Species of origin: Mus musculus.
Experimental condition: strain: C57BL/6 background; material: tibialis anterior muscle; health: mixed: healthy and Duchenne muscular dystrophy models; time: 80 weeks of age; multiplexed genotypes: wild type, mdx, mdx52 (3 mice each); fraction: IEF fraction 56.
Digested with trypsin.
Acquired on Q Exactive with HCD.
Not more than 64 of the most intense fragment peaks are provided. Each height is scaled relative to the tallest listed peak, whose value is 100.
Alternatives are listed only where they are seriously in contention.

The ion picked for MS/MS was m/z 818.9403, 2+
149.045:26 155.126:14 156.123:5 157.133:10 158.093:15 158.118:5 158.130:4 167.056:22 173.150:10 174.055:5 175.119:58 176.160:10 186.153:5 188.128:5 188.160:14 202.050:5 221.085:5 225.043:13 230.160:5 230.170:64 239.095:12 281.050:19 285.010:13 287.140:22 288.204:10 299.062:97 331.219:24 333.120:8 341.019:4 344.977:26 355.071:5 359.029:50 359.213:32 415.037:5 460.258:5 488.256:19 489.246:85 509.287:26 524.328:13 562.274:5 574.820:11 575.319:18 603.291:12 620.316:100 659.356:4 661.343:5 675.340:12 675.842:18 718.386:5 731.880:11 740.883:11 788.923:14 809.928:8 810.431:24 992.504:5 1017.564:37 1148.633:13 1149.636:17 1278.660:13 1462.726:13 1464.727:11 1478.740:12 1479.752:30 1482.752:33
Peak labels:
  175.119 y1
  288.204 y2
  620.316 y4
  1149.636 y7
  575.319 y7^2+
  1278.660 y8
  359.213 b1
  488.256 b2
  1017.564 b5
  509.287 b5^2+
  675.340 b7^2+
  731.880 b8^2+
  158.093 y1-NH3
  489.246 y3-NH3
  603.291 y4-NH3
  331.219 a1
  460.258 a2
  809.928 parent-H2O^2+
  810.431 parent-NH3^2+
  333.120 NW[+31.9898] internal
  659.356 EGK[+229.1629]D internal
  230.170 whole tag
  675.842 b7^2+ M+1
Candidate: [+229.1629]-EEGK[+229.1629]DNW[+31.9898]IR (90%)
Theoretical neutral mass: 1635.8622 Da
Precursor error: +2.3 ppm
Share of listed intensity explained: 51%
Bonds covered: 5 of 8
Taxon: Mus musculus
Precursor neutral mass: 1635.866 Da
Order taken from the database: G3-D5, N6-W7